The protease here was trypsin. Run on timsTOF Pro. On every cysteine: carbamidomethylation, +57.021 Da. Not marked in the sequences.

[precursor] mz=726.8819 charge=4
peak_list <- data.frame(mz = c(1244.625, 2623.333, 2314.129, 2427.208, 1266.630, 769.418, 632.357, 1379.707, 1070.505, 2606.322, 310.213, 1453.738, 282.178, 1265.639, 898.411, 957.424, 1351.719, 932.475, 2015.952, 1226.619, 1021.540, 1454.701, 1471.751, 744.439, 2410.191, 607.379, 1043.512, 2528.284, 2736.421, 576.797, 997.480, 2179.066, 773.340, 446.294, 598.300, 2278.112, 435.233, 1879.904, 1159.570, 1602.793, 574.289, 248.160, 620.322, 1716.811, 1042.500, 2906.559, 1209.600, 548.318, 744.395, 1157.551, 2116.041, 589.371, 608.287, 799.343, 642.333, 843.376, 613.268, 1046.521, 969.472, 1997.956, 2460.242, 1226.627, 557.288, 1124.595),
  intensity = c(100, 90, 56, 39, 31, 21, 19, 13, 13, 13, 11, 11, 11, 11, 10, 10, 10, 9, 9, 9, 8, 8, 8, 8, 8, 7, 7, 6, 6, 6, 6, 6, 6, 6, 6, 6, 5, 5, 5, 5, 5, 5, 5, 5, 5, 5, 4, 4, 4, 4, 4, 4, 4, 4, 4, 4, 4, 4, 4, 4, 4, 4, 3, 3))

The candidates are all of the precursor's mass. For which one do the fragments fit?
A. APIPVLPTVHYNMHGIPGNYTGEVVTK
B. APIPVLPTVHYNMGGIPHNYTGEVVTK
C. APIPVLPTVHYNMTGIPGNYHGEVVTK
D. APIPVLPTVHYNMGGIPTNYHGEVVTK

APIPVLPTVHYNMGGIPTNYHGEVVTK, candidate D.

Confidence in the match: 99%
Fragment annotation: 248.160 (y2), 446.294 (y4), 632.357 (y6), 769.418 (y7), 932.475 (y8), 1046.521 (y9), 574.289 (y10(2+)), 1244.625 (y11), 1471.751 (y14), 1602.793 (y15), 1716.811 (y16), 1879.904 (y17), 2116.041 (y19), 2314.129 (y21), 1157.551 (y21(2+)), 2427.208 (y22), 2623.333 (y24), 2736.421 (y25), 282.178 (b3), 1379.707 (b26(2+)), 1226.619 (y11-H2O), 1453.738 (y14-H2O), 1454.701 (y14-NH3), 2410.191 (y22-NH3), 2606.322 (y24-NH3), 310.213 (int(IPV)), 435.233 (int(PTVH)), 598.300 (int(PTVHY)), 607.379 (int(PVLPTV)), 613.268 (int(PTNYH))